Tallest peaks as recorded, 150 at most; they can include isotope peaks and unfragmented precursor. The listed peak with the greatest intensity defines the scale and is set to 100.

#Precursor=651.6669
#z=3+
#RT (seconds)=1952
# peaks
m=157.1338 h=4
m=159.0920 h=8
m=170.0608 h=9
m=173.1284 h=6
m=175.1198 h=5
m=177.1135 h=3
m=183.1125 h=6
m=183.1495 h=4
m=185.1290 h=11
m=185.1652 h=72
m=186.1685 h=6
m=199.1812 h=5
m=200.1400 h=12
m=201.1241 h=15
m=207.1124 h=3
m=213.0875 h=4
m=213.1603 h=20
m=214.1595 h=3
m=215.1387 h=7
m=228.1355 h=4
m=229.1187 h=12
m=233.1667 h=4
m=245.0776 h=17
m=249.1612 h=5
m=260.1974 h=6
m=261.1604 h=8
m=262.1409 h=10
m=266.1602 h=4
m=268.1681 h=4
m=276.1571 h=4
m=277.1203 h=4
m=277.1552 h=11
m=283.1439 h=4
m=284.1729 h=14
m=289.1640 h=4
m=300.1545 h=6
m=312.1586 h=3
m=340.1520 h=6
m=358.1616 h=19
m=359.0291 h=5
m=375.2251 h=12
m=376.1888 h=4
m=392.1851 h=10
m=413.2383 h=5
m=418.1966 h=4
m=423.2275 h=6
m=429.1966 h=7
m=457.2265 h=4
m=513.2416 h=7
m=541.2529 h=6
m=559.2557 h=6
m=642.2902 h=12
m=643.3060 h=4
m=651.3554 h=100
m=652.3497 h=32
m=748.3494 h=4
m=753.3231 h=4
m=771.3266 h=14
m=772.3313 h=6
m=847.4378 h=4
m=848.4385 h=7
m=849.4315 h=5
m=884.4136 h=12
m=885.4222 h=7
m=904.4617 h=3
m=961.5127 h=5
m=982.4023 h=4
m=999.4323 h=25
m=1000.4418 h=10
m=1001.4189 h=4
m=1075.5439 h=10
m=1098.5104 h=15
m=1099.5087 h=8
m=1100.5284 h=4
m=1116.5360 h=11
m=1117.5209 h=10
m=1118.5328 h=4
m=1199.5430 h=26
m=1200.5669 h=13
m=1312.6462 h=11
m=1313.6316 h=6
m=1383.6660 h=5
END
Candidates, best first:
- VIEDIALTVDIEENDHK - confident
Calculated mass: 1951.9739 Da
Mass error: +2.6 ppm
Intensity explained: 41%
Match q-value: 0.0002
Precursor neutral mass: 1951.979 Da
Residues the ladder does not order: V1-I2, E3-D4, N14-D15, H16-K17
Ions assigned: a2+ at 185.1652; a2+ M+1 at 186.1685; b2+ at 213.1603; y2-H2O+ at 266.1602; y2+ at 284.1729; int DIA at 300.1545; int IED-H2O at 340.1520; int IED at 358.1616; int DIAL at 413.2383; int EDIA at 429.1966; b4+ at 457.2265; y4+ at 513.2416; y9-NH3++ at 541.2529; y5+ at 642.2902; y6-H2O+ at 753.3231; y6+ at 771.3266; y6+ M+1 at 772.3313; y7+ at 884.4136; y7+ M+1 at 885.4222; y8-NH3+ at 982.4023; y8+ at 999.4323; y8+ M+1 at 1000.4418; y9+ at 1098.5104; y9+ M+1 at 1099.5087; y10+ at 1199.5430; y11+ at 1312.6462; y12+ at 1383.6660

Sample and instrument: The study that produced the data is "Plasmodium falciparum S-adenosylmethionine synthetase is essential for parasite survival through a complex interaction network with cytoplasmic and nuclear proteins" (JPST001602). Sample details: organism: Plasmodium falciparum; strain: NF54; extract: streptavidin pull-down of biotinylated proteins; method: nanoLC-MS/MS Orbitrap Exploris 480 DDA positive mode. Digestion enzyme: trypsin. Precursors were fragmented using HCD.